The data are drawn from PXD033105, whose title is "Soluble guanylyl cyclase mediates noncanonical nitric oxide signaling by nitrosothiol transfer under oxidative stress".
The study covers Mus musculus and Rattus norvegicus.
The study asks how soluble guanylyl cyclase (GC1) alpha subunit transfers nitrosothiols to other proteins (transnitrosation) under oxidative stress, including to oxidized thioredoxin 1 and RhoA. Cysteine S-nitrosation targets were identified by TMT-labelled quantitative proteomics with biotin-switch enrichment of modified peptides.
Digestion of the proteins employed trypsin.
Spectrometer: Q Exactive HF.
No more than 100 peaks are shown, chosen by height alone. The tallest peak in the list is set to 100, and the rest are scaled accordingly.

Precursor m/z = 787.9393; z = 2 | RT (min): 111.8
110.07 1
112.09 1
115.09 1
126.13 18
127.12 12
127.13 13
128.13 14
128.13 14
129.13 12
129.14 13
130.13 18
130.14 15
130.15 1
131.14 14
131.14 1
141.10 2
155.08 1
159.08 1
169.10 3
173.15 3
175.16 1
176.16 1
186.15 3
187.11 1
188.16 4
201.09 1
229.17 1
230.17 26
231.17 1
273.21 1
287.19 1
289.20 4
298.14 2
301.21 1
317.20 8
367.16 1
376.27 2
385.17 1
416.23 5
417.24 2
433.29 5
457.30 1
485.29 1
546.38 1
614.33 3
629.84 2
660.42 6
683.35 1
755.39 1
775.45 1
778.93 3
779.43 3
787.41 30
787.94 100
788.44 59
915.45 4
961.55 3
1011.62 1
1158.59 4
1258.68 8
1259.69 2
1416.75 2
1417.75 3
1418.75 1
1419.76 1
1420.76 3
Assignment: (tmt)-SPAESVDNLGK(tmt) - confident, 99%
Formula: C62[13C]8H117N15[15N]2O23 | Explained intensity: 85% | Bond coverage: 8 of 10 | Taxon: Rattus norvegicus | Measured neutral mass: 1573.864 Da | Order not shown by the fragments: P2-A3, S5-V6
Interpreted peaks:
* 376.27 = y1
* 433.29 = y2
* 546.38 = y3
* 660.42 = y4
* 775.45 = y5
* 961.55 = y7
* 1258.68 = y10
* 629.84 = y10^2
* 317.20 = b1
* 485.29 = b3
* 614.33 = b4
* 915.45 = b7
* 683.35 = b5-H2O
* 289.20 = a1
* 457.30 = a3
* 778.93 = p-H2O^2
* 787.94 = p^2
* 141.10 = int. PA-CO
* 169.10 = int. PA
* 187.11 = int. SV
* 201.09 = int. AE
* 298.14 = int. PAE
* 385.17 = int. PAES
* 230.17 = whole tag
* 126.13 = reporter ion
* 127.12 = reporter ion
* 127.13 = reporter ion
* 128.13 = reporter ion
* 128.13 = reporter ion
* 129.13 = reporter ion
* 129.14 = reporter ion
* 130.13 = reporter ion
* 130.14 = reporter ion
* 130.15 = reporter ion
* 131.14 = reporter ion
* 131.14 = reporter ion
* 231.17 = whole tag M+1
* 779.43 = p-H2O^2 M+1
* 788.44 = p^2 M+1
* 1259.69 = y10 M+1